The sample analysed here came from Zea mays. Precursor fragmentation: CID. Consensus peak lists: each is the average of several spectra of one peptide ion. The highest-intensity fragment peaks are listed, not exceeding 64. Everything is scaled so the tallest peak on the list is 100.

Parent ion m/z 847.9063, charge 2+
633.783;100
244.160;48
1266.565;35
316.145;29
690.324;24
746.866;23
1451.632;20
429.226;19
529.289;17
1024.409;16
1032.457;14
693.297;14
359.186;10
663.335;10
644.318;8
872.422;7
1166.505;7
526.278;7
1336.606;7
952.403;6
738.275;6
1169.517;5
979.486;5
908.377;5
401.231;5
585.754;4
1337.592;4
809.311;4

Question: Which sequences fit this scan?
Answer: SDILPHC[+57.0215]EVDAVDPK
Probability correct: 99%

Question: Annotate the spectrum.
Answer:
633.783  y11++
244.160  y2+
1266.565  y11+
316.145  b3+
690.324  y12++
746.866  y13++
1451.632  b13+
429.226  b4+
529.289  y5+
1032.457  y9+
359.186  y3+
663.335  b6+
644.318  y6+
872.422  y8+
1166.505  b10+
526.278  b5+
1336.606  b12+
952.403  b8+
738.275  internal-PHC[+57.0215]EVD
1169.517  y10+
401.231  a4+
1337.592  b12+ isotope

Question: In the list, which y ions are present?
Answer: y2, y3, y5, y6, y8, y9, y10, y11, y12 and y13.

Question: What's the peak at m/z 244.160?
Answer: The signal at m/z 244.160 is annotated y2+: the last 2 residues (PK), charge 1+.

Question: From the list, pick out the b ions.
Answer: b3, b4, b5, b6, b8, b10, b12 and b13.

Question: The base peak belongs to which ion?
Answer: That peak, m/z 633.783, is y11++: the last 11 residues (PHCEVDAVDPK), charge 2+.